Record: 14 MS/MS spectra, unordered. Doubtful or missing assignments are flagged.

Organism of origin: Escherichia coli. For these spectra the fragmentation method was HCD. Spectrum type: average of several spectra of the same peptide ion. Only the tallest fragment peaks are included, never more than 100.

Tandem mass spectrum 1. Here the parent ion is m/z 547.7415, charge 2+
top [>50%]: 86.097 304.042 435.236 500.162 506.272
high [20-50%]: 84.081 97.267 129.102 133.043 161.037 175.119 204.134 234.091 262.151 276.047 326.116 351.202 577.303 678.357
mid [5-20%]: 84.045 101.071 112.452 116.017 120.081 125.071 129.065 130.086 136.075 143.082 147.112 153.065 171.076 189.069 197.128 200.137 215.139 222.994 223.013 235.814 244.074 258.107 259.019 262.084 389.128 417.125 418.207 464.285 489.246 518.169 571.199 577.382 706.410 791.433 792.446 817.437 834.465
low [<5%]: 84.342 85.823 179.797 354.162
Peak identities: y(1) +R 175.119, y(3) +PY 435.236, y(4) +A 506.272, y(5) +A 577.303, y(6) +T 678.357, y(7) +I 791.433, b(2) +C(pyrocam)C(cam) 304.042, b(3) +I 417.125, b(4) +T 518.169, y(3)-NH3 418.207, y(4)-NH3 489.246, b(4)-H2O 500.162, b(5)-H2O 571.199, a(1) 116.017, a(2) 276.047, a(3) 389.128, internal AA 143.082, internal IT-H2O 197.128, internal IT 215.139, imm L/I 86.097, imm C(cam) 133.043, imm Y 136.075, y(7)+i 792.446
Best match: C(pyrocam)C(cam)ITAAPYR
Chance of being right: 0.99

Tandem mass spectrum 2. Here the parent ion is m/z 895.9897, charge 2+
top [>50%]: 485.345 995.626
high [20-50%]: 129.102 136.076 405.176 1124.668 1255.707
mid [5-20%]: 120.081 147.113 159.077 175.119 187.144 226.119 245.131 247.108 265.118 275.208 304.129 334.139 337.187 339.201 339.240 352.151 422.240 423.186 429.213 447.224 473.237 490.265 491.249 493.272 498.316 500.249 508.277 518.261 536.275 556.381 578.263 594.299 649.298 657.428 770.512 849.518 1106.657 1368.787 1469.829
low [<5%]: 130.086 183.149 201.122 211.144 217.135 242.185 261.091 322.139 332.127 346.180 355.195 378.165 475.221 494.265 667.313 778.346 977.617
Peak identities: y(1) +K 147.113, y(2) +K 275.208, y(4) +PL 485.345, y(5) +A 556.381, y(6) +T 657.428, y(7) +L 770.512, y(9) +PQ 995.626, y(9)(2+) 498.316, y(10) +E 1124.668, y(11) +M 1255.707, y(12) +L 1368.787, y(13) +T 1469.829, b(2) +AS 159.077, b(3) +Y 322.139, b(4) +T 423.186, b(5) +L 536.275, b(6) +M 667.313, y(1)-H2O 129.102, y(1)-NH3 130.086, y(9)-H2O 977.617, y(10)-H2O 1106.657, b(3)-H2O 304.129, b(4)-H2O 405.176, b(5)-H2O 518.261, b(6)-H2O 649.298, b(7)-H2O 778.346, a(5) 508.277, internal PL-CO 183.149, internal PL 211.144, internal LM-CO 217.135, internal PQ 226.119, internal LK 242.185, internal LM 245.131, internal YT-H2O 247.108, internal ME 261.091, internal YT 265.118, internal SYT-H2O 334.139, internal PQL 339.201, internal PLK 339.240, internal TLM 346.180, internal SYT 352.151, internal TLME 475.221, imm Y 136.076
Best match: ASYTLMEPQLTAPLKK
Chance of being right: 0.99

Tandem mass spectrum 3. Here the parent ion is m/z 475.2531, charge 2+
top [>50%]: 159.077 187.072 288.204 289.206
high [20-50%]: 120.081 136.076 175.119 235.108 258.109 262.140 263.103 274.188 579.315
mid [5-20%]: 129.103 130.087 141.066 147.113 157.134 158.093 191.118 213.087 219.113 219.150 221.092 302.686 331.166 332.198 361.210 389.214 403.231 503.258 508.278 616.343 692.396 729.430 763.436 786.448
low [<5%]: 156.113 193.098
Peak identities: y(1) +K 147.113, y(2) +D 262.140, y(3) +V 361.210, y(4) +F 508.278, y(5) +A 579.315, y(6) +L 692.396, y(7) +A 763.436, b(2) +DA 187.072, b(3) +A 258.109, y(1)-H2O 129.103, y(1)-NH3 130.087, a(2) 159.077, internal AF-CO 191.118, internal AF 219.113, internal LAF 332.198, internal ALAF 403.231, imm F 120.081
Best match: DAALAFVDK
Chance of being right: 0.99

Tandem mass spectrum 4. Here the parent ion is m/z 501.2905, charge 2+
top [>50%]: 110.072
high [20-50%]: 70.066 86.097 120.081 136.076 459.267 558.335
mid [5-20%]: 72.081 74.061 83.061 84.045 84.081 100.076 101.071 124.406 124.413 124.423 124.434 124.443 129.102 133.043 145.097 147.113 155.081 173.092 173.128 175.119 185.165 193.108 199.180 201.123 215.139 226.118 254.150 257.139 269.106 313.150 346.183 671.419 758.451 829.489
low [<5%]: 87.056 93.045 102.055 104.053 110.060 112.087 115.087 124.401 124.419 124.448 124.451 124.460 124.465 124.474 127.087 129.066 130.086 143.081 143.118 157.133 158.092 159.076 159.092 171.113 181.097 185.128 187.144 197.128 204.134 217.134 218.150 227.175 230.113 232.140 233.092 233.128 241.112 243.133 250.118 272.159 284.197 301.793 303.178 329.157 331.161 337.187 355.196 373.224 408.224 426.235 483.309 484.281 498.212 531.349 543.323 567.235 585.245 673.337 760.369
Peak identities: y(1) +R 175.119, y(2) +G 232.140, y(3) +N 346.183, y(4) +L 459.267, y(5) +V 558.335, y(6) +L 671.419, y(7) +S 758.451, y(8) +A 829.489, b(2) +AT 173.092, b(4) +AS 331.161, y(1)-NH3 158.092, y(3)-NH3 329.157, b(2)-H2O 155.081, b(3)-H2O 226.118, b(4)-H2O 313.150, b(5)-H2O 426.235, a(2) 145.097, internal ASL-H2O 254.150, internal ASL 272.159, imm V 72.081, imm T 74.061, imm L/I 86.097, imm N 87.056, imm R-NH3 112.087
Best match: ATASLVLNGR
Chance of being right: 0.99

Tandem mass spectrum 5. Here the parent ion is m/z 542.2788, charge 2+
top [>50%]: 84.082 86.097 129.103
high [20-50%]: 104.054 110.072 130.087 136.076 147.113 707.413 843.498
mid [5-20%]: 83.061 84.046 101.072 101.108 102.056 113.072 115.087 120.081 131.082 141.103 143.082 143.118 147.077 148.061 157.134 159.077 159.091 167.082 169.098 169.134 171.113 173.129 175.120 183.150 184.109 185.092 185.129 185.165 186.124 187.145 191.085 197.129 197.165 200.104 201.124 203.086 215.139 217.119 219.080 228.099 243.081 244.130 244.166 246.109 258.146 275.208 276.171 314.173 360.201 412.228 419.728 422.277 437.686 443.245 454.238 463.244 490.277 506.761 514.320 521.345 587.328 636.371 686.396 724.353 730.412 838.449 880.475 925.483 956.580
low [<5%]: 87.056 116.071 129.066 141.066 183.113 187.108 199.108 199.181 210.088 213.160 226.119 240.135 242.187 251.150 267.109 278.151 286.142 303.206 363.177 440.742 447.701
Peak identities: y(1) +K 147.113, y(2) +K 275.208, y(3) +F 422.277, y(4) +V 521.345, y(5) +D 636.371, y(6) +A 707.413, y(7) +M 838.449, y(7)(2+) 419.728, y(8) +S 925.483, y(8)(2+) 463.244, y(9)(2+) +S 506.761, b(2) +AS 159.077, b(3) +S 246.109, y(1)-H2O 129.103, y(1)-NH3 130.087, y(8)-H2O(2+) 454.238, b(2)-H2O 141.066, b(3)-H2O 228.099, a(2) 131.082, internal ADV 286.142, imm K-NH3 84.082, imm K 101.108, imm M 104.054, imm F 120.081
Best match: ASSMADVFKK
Chance of being right: 0.99

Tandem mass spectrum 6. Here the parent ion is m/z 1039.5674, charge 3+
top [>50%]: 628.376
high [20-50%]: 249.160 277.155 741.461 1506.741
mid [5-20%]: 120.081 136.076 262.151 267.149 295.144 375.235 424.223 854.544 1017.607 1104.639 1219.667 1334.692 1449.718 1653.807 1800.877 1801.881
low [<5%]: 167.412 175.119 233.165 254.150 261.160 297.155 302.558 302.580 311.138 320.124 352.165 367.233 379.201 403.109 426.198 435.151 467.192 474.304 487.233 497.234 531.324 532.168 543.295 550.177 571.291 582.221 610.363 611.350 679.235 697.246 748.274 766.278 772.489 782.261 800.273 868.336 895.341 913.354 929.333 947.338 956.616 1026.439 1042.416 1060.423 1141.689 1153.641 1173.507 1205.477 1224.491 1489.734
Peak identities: y(7) 772.489, y(9) +AI 956.616, y(11) +NA 1141.689, b(3) +APQ 297.155, b(5) +AE 497.234, imm Y 136.076
Best match: APQAEVLTPGYKYN(deam)LTDINAAIALTQLVK
Chance of being right: 0.55

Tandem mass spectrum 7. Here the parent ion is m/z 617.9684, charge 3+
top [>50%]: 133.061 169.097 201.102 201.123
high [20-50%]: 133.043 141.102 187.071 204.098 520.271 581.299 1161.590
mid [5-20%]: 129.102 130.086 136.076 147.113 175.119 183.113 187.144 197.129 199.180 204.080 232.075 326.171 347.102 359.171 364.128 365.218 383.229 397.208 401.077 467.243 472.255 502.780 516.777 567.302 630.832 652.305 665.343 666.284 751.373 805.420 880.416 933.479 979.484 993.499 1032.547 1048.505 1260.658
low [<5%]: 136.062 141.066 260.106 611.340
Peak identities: y(1) +N 133.061, y(2) +A 204.098, y(3) +C(cam) 364.128, b(3) +DLP 326.171, b(4) +A 397.208, b(6) +IT 611.340, b(11) 1161.590, b(11)(2+) 581.299, b(12) +V 1260.658, b(12)(2+) 630.832, y(2)-NH3 187.071, y(3)-NH3 347.102, a(2) 201.123, internal PA-CO 141.102, internal PA 169.097, internal C(cam)A-CO 204.080, internal C(cam)A 232.075, internal VC(cam) 260.106, internal PAIT 383.229, imm C(cam) 133.043
Best match: DLPAITLDGHQVEVC(cam)AN
Chance of being right: 0.99

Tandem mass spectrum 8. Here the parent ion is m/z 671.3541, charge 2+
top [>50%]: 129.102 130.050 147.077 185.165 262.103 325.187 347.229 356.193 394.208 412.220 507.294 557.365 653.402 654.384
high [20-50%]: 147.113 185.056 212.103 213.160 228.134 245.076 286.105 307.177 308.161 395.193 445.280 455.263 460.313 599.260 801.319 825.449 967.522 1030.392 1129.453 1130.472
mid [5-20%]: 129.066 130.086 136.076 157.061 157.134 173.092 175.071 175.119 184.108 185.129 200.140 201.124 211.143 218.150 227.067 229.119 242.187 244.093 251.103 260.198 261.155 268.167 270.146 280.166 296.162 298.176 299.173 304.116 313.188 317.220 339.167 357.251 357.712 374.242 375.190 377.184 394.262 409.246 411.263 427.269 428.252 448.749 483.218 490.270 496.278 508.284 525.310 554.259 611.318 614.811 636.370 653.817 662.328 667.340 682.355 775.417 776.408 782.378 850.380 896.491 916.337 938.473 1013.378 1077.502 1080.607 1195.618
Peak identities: y(1) +Q 147.077, y(2) +D 262.103, y(3) +L 375.190, b(2) +AT 173.092, b(8) 825.449, b(9) +A 896.491, b(9)(2+) 448.749, b(10) +A 967.522, b(11) +L 1080.607, y(1)-H2O 129.066, y(1)-NH3 130.050, y(2)-H2O 244.093, y(2)-NH3 245.076, b(3)-H2O 268.167
Best match: ATLKPEGQAALDQ
Chance of being right: 0.99

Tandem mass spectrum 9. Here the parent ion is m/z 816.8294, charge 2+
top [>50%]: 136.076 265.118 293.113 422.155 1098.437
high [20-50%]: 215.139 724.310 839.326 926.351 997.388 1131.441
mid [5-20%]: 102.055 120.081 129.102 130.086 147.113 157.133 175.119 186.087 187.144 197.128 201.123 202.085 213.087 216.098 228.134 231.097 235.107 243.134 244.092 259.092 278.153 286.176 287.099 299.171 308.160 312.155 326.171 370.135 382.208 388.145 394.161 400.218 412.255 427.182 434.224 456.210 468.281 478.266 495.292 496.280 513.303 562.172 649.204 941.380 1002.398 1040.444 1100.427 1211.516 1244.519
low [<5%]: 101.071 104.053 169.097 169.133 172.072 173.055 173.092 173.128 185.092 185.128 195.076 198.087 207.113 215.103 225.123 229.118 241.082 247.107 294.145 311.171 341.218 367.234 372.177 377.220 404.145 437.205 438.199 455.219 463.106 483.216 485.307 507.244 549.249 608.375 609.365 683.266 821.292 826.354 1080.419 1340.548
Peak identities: y(1) +R 175.119, y(6) 724.310, y(7) +D 839.326, y(8) +Y 1002.398, y(9) +E 1131.441, y(10) +I 1244.519, b(2) +DG 173.055, imm E 102.055, imm M 104.053, imm Y 136.076
Best match: DGN(deam)TIEYDGMTMER
Chance of being right: 0.99

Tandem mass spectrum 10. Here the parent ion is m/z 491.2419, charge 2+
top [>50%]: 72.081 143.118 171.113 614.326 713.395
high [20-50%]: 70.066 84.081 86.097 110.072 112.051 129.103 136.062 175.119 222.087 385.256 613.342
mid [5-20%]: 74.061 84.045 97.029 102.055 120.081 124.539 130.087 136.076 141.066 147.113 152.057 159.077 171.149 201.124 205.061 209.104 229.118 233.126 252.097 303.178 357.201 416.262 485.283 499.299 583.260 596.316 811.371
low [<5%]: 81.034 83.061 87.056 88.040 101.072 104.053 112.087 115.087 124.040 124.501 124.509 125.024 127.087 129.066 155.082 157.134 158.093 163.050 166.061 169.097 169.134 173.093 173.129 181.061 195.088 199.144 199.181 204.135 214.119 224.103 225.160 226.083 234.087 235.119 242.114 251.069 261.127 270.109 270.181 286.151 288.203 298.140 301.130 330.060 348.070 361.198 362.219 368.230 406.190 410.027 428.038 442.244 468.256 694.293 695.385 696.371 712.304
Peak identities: y(1) +R 175.119, y(2) +Q 303.178, y(3) +I 416.262, y(4) +S(ph) 583.260, y(5) +E 712.304, y(6) +V 811.371, y(6)(2+) 406.190, b(2) +AV 171.113, b(3) +V 270.181, y(1)-NH3 158.093, y(2)-NH3 286.151, y(4)-H3PO4 485.283, y(5)-H3PO4 614.326, y(5)-H2O 694.293, y(6)-H3PO4 713.395, y(6)-H3PO4(2+) 357.201, a(2) 143.118, internal VV-CO 171.149, internal VV 199.144, internal VE-CO 201.124, internal VE 229.118, imm V 72.081, imm E-H2O 84.045, imm L/I 86.097, imm Q 101.072, imm E 102.055, imm R-NH3 112.087
Best match: AVVES(ph)IQR
Chance of being right: 0.99

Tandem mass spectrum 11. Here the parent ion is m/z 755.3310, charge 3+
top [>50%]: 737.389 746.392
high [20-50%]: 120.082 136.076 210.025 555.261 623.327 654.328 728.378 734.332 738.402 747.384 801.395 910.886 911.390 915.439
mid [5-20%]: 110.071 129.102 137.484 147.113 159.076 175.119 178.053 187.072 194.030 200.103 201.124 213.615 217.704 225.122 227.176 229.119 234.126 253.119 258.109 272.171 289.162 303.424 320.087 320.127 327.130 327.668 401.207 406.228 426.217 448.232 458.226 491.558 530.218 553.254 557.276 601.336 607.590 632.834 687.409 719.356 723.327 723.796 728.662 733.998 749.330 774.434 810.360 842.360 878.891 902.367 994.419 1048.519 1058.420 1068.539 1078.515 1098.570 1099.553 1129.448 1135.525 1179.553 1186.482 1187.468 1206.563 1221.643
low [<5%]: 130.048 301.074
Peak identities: y(1) +R 175.119, y(2) +N 289.162, y(3) +H 426.217, y(3)(2+) 213.615, y(4) +E 555.261, y(5) +V 654.328, y(5)(2+) 327.668, y(6) +F 801.395, y(6)(2+) 401.207, y(7) +N 915.439, y(7)(2+) 458.226, y(8) +Y 1078.515, y(9) +G 1135.525, y(10) +A 1206.563, y(13)(2+) +SGM(ox) 749.330, y(15)(2+) +GE 842.360, y(16)(2+) +H 910.886, b(2) +DA 187.072, b(3) +A 258.109, b(10) 911.390, b(11) +M(ox) 1058.420, b(12) +A 1129.448, b(13) +G 1186.482, y(15)-CH4SO(2+) 810.360, y(16)-CH4SO(2+) 878.891, y(16)-NH3(2+) 902.367, b(4)-H2O 327.130, b(11)-CH4SO 994.419, b(15)-NH3(2+) 723.796, a(2) 159.076, precursor-CH4SO(3+) 733.998, imm H 110.071, imm F 120.082, imm Y 136.076, precursor-CH4SO(3+)+i 734.332, b(13)+i 1187.468
Best match: DAASVHGESGM(ox)AGYNFVEHNR
Chance of being right: 0.99

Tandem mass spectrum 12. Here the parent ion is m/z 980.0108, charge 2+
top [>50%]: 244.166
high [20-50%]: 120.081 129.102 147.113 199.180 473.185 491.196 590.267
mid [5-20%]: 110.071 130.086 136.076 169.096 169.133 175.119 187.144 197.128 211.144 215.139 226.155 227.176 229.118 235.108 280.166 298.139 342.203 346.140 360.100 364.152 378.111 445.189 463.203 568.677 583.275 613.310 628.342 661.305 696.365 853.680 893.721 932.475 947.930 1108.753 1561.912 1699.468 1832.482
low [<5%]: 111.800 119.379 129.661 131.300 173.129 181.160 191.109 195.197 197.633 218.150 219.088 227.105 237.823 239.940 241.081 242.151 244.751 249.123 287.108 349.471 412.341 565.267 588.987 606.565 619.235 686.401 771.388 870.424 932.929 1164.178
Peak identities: y(1) +K 147.113, y(2) +P 244.166, y(6) 686.401, b(3) +C(pyrocam)FS 378.111, b(4) +L 491.196, b(5) +V 590.267, b(6) +A 661.305, y(1)-H2O 129.102, y(1)-NH3 130.086, y(2)-H2O 226.155, b(3)-H2O 360.100, b(4)-H2O 473.185, a(4) 463.203, internal ILD 342.203, imm F 120.081
Best match: C(pyrocam)FSLVALSDTPVTILDPK
Chance of being right: 0.90

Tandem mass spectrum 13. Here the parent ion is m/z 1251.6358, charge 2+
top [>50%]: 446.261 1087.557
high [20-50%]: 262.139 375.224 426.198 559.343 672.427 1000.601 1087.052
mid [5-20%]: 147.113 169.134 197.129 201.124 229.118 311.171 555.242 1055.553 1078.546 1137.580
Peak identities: y(1) +K 147.113, y(2) +D 262.139, y(3) +L 375.224, y(4) +A 446.261, y(5) +I 559.343, y(6) +L 672.427, y(9) +NTL 1000.601, y(19)(2+) 1087.052, y(20)(2+) +T 1137.580, b(2) +DI 229.118, y(19)-NH3(2+) 1078.546, a(2) 201.124, internal PV-CO 169.134, internal PV 197.129, internal PVN 311.171, internal PVND 426.198, internal PVNDE 555.242, y(19)(2+)+i 1087.557
Best match: DITPVNDETM(ox)QEINTLLIALDK
Chance of being right: 0.90

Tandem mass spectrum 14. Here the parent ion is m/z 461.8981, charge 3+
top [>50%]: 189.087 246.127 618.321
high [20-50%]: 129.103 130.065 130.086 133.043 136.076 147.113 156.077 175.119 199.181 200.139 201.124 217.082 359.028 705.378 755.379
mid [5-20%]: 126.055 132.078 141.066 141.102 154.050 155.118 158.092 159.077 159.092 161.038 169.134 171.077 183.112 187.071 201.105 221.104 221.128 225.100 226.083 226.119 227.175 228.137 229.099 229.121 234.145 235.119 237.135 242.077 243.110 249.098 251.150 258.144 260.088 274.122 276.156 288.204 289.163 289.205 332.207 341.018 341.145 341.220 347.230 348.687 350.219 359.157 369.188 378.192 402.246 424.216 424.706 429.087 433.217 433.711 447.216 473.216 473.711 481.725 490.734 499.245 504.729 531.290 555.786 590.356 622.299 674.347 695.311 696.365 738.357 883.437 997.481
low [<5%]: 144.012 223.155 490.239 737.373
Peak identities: y(1) +R 175.119, y(2) +N 289.163, y(3) +I 402.246, y(4) +E 531.290, y(5) +S 618.321, y(6) +H 755.379, y(6)(2+) 378.192, y(7) +Q 883.437, y(8) +N 997.481, y(8)(2+) 499.245, y(9)(2+) +I 555.786, b(2) +C(cam)L 274.122, y(1)-NH3 158.092, y(6)-H2O 737.373, y(6)-NH3 738.357, y(7)-H2O(2+) 433.217, y(7)-NH3(2+) 433.711, y(8)-H2O(2+) 490.239, y(8)-NH3(2+) 490.734, a(1) 133.043, a(2) 246.127, internal LIN 341.220
Best match: C(cam)LINQHSEINR
Chance of being right: 0.99